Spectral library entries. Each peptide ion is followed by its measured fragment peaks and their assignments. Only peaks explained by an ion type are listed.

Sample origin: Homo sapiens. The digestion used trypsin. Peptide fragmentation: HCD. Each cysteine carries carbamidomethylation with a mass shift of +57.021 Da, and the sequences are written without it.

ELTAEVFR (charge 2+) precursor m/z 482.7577
(120.081, 161) <imm F> / (145.097, 159) <int TA-CO> / (158.091, 22) <y1-NH3> / (173.092, 185) <int TA> / (175.119, 211) <y1> / (201.087, 71) <int AE> / (215.139, 775) <a2> / (225.122, 167) <b2-H2O>
(243.133, 162) <b2> / (300.155, 18) <int AEV> / (302.134, 94) <int TAE> / (305.160, 116) <y2-NH3> / (322.187, 328) <y2> / (326.170, 270) <b3-H2O> / (352.688, 30) <y6-H2O++> / (397.208, 31) <b4-H2O>
(404.231, 25) <y3-NH3> / (421.255, 586) <y3> / (526.252, 24) <b5-H2O> / (532.285, 112) <y4-H2O> / (550.297, 984) <y4> / (621.334, 787) <y5> / (722.380, 999) <y6> / (835.465, 23) <y7>
Probability: 99%

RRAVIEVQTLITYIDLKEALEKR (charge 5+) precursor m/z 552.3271
(136.076, 202) <imm Y> / (175.119, 198) <y1> / (187.145, 65) <int TL-CO> / (215.139, 74) <int TL> / (237.124, 285) <int TY-CO> / (242.187, 39) <int LK> / (265.119, 160) <int TY> / (298.704, 35) <b5++>
(303.214, 345) <y2> / (351.878, 45) <b9+++> / (363.225, 532) <b6++> / (392.182, 99) <int YID> / (412.760, 285) <b7++> / (432.258, 74) <y3> / (437.262, 68) <y7++> / (460.950, 43) <b12+++>
(476.789, 712) <b8++> / (493.231, 78) <int TYID> / (493.804, 237) <y8++> / (518.308, 999) <b9-H2O++> / (527.313, 867) <b9++> / (545.341, 83) <y4> / (574.850, 164) <b10-H2O++> / (583.855, 611) <b10++>
(607.860, 258) <y10++> / (616.379, 227) <y5> / (640.397, 151) <b11++> / (681.915, 113) <b12-H2O++> / (689.392, 250) <y11++> / (708.416, 53) <b6-NH3> / (739.915, 398) <y12++> / (745.421, 335) <y6>
(796.457, 214) <y13++> / (873.517, 199) <y7> / (986.601, 118) <y8> / (1101.629, 156) <y9> / (1214.714, 57) <y10>
Probability: 99%